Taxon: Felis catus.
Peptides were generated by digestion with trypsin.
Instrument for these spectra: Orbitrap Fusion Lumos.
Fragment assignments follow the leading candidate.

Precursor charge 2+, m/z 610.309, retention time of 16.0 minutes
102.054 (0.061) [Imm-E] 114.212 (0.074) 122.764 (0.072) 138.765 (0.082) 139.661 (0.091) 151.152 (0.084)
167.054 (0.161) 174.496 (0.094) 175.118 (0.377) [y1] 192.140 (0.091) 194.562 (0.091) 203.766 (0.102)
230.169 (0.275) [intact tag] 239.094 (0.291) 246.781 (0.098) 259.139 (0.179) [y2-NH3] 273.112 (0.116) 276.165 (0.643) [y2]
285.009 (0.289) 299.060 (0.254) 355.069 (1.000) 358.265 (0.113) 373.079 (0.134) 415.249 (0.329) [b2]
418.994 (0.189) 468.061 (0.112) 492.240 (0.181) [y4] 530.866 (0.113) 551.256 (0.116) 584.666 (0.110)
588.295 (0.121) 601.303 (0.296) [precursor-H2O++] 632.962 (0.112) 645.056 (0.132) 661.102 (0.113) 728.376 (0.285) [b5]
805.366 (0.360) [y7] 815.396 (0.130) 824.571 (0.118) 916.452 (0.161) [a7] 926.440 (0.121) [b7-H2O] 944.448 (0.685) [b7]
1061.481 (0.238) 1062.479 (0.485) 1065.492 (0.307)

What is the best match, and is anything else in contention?
(+229.16)-GQPSESETR (99%)

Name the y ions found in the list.
y1, y2, y4 and y7.

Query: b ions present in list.
b2, b5 and b7.

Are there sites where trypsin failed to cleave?
Count: 0.